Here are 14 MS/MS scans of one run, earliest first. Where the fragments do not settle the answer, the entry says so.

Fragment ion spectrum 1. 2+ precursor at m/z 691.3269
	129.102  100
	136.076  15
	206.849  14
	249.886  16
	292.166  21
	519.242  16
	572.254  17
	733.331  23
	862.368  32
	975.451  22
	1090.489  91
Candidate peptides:
* YKDIEVDEDQK [almost certain, 99%]
Identified fragments: [(519.242, "y4"), (733.331, "y6 +VD"), (862.368, "y7 +E"), (975.451, "y8 +I"), (1090.489, "y9 +D"), (292.166, "b2 +YK"), (129.102, "y1-18"), (136.076, "Y immonium")]

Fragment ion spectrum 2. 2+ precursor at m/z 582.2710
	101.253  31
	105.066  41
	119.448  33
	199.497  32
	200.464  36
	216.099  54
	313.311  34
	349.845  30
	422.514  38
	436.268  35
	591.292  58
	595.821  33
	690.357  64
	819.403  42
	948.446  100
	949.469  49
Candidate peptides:
* SQEEVDGLMR [highly likely, 90%]
Identified fragments: [(591.292, "y5"), (690.357, "y6 +V"), (819.403, "y7 +E"), (948.446, "y8 +E"), (216.099, "b2 +SQ")]

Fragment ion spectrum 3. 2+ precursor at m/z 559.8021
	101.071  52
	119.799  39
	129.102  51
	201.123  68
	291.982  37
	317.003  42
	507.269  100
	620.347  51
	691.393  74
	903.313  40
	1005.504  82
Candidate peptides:
* IGQEAIAFNR [highly likely, 90%]
Identified fragments: [(507.269, "y4"), (620.347, "y5 +I"), (691.393, "y6 +A"), (1005.504, "y9 +GQE"), (101.071, "Q immonium")]

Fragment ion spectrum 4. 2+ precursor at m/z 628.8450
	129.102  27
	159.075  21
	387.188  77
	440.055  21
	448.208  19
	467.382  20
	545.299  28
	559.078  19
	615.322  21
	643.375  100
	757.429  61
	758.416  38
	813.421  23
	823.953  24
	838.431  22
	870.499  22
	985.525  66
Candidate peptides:
* TGIDINPGATIGK [highly likely, 90%]
Identified fragments: [(643.375, "y7"), (757.429, "y8 +N"), (870.499, "y9 +I"), (985.525, "y10 +D"), (159.075, "b2 +TG"), (387.188, "b4 +ID"), (129.102, "y1-18")]

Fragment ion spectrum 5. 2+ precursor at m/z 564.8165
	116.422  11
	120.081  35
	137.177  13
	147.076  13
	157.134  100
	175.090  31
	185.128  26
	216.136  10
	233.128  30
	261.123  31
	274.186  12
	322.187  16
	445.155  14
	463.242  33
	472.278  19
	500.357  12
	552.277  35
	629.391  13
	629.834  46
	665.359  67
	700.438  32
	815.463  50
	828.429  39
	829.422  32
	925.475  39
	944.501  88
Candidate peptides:
* AIEDAEIIRV [almost certain, 99%]
Identified fragments: [(274.186, "y2 +RV"), (500.357, "y4 +II"), (629.391, "y5 +E"), (700.438, "y6 +A"), (815.463, "y7 +D"), (944.501, "y8 +E"), (185.128, "b2 +AI"), (157.134, "a2"), (445.155, "int. EDAE")]
Probably co-isolated: MAPYIFTER/2 at m/z 564.28, with y4 552.277, y5 665.359, y6 828.429, y7 925.475

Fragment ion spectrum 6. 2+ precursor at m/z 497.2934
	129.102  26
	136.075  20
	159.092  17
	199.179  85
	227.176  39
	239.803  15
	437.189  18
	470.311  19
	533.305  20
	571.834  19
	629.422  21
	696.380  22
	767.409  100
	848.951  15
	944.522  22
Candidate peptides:
* LLAYAAMIK [highly likely, 90%]
Identified fragments: [(533.305, "y5"), (696.380, "y6 +Y"), (767.409, "y7 +A"), (227.176, "b2 +LL"), (129.102, "y1-18"), (199.179, "a2"), (437.189, "int. YAAM"), (136.075, "Y immonium")]

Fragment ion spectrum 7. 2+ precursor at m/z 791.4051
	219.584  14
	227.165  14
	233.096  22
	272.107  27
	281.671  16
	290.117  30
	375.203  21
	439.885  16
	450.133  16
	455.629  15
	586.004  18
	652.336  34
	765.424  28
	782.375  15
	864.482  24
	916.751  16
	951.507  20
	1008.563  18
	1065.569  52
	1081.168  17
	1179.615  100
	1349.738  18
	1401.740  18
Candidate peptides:
* MTGINGGSVLTTGFAR [almost certain, 99%]
Identified fragments: [(652.336, "y6"), (765.424, "y7 +L"), (864.482, "y8 +V"), (1008.563, "y10 +GS"), (1065.569, "y11 +G"), (1179.615, "y12 +N"), (1349.738, "y14 +GI"), (233.096, "b2 +MT"), (290.117, "b3 +G"), (272.107, "b3-18")]

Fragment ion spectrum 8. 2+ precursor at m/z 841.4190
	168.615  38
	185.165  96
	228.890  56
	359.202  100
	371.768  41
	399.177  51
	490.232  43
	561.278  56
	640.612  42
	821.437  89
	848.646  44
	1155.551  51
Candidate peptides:
* VIEGQNGYFIAMPSR [highly likely, 90%]
Identified fragments: [(359.202, "y3 +PSR"), (561.278, "y5 +AM"), (821.437, "y7 +FI"), (1155.551, "y10 +NGY"), (185.165, "a2")]

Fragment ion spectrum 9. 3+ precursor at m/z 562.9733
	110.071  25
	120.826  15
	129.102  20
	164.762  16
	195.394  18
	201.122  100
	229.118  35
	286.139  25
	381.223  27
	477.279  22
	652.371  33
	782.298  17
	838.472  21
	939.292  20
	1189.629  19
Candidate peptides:
* DLGVITSYSVIASPHK [highly likely, 90%]
Identified fragments: [(381.223, "y3 +PHK"), (652.371, "y6 +IAS"), (838.472, "y8 +SV"), (1189.629, "y11 +TSY"), (229.118, "b2 +DL"), (286.139, "b3 +G"), (129.102, "y1-18"), (201.122, "a2"), (110.071, "H immonium")]

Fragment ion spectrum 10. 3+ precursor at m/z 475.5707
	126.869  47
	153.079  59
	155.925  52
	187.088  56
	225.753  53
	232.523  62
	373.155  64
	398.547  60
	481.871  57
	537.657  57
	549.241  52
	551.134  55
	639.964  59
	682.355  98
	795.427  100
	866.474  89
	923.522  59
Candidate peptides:
* AWDWALTYKDR [highly likely, 90%]
Identified fragments: [(682.355, "y5"), (795.427, "y6 +L"), (866.474, "y7 +A"), (373.155, "b3 +AWD")]

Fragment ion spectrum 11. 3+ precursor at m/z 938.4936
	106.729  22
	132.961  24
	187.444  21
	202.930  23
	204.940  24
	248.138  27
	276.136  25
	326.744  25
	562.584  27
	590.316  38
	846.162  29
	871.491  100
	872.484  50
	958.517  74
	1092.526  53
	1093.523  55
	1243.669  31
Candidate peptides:
* QFLGQTQKPNVESIDGLSPAISIDQK [about even, 60%]
Identified fragments: [(590.316, "y5"), (871.491, "y8 +PAI"), (958.517, "y9 +S"), (1243.669, "y12 +DGL"), (276.136, "b2 +QF"), (248.138, "a2")]

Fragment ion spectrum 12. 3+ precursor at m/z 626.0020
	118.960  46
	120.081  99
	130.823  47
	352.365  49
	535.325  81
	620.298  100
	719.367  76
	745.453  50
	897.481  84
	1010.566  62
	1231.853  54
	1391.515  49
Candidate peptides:
* RIQLVGDDLFVTNTER [highly likely, 90%]
Identified fragments: [(620.298, "y5"), (719.367, "y6 +V"), (897.481, "b8"), (1010.566, "b9 +L"), (120.081, "F immonium")]

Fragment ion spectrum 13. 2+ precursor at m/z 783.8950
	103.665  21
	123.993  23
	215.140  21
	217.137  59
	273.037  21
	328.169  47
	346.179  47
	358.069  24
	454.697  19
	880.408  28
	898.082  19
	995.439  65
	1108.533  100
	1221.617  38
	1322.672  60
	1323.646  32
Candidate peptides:
* MITIIDFNEDLSR [highly likely, 90%]
Identified fragments: [(880.408, "y7"), (995.439, "y8 +D"), (1108.533, "y9 +I"), (1221.617, "y10 +I"), (1322.672, "y11 +T"), (346.179, "b3 +MIT"), (328.169, "b3-18"), (217.137, "a2"), (215.140, "int. IT")]

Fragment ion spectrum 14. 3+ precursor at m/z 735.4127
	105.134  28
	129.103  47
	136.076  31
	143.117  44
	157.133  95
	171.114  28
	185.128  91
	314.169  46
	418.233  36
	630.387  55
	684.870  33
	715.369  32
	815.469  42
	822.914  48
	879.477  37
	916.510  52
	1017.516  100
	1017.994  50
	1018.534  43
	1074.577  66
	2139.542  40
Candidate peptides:
* ALELLEKYNLTTNAIVEAAK [highly likely, 90%]
Identified fragments: [(418.233, "y4"), (630.387, "y6 +IV"), (815.469, "y8 +NA"), (916.510, "y9 +T"), (185.128, "b2 +AL"), (314.169, "b3 +E"), (1074.577, "b9"), (129.103, "y1-18"), (157.133, "a2"), (136.076, "Y immonium")]

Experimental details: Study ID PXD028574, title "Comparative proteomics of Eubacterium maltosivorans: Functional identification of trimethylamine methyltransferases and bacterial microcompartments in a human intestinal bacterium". Sampled organism(s): Eubacterium maltosivorans. Conditions of this sample: material: cells; medium: basal medium with 2.5 g/L peptone and 2.5 g/L yeast extract; treatment: carnitine; dose: 20 mM; time: late exponential phase. Protein cleavage by trypsin. Instrument: Orbitrap Exploris 480; fragmentation: HCD.